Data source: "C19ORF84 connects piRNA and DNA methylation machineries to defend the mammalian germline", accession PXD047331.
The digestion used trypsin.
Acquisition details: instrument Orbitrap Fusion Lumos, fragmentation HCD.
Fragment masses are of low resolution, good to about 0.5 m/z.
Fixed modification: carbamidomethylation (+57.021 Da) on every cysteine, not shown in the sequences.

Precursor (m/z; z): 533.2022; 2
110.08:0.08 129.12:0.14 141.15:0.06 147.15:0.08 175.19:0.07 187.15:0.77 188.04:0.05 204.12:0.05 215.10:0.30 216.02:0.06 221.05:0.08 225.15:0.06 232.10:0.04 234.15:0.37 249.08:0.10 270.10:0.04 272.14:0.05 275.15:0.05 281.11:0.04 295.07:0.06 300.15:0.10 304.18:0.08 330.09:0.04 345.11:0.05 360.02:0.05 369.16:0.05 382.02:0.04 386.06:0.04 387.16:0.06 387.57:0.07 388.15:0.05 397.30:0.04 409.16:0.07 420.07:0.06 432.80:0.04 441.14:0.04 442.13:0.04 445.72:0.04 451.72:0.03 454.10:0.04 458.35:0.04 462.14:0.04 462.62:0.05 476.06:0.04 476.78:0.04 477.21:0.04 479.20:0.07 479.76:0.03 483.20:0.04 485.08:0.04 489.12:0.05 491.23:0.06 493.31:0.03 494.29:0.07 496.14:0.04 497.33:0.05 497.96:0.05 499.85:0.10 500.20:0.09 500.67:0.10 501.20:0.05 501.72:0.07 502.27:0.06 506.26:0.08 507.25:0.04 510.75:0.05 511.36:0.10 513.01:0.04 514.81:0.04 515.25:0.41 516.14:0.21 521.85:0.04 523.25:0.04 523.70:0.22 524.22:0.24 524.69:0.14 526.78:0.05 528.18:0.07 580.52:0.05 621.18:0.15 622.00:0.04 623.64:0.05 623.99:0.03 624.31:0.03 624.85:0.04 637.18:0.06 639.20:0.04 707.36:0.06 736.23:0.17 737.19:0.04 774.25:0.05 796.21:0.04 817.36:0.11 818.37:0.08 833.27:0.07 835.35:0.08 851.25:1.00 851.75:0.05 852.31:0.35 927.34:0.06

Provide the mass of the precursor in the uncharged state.
It comes to 1064.390 Da, via (m/z − 1.00728) × 2.

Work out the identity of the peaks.
175.19 y1 | 304.18 y2 | 506.26 y4 | 621.18 y5 | 736.23 y6 | 851.25 y7 | 215.10 b2 | 330.09 b3 | 833.27 y7-H2O | 187.15 a2 | 524.22 parent-H2O++ | 622.00 y5 iso1 | 737.19 y6 iso1

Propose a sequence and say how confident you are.
DVDDDSDER
Probability: 99%
Could also be: none found

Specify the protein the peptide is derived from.
ATP-binding cassette sub-family F member 1 (Abcf1, Q6P542), residues 85 to 93.

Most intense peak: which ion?
The annotation at m/z 851.25 is y7, which stands for the last 7 residues (DDDSDER), charge 1+.

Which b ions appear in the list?
b2 and b3.

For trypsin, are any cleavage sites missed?
Missed cleavages: none.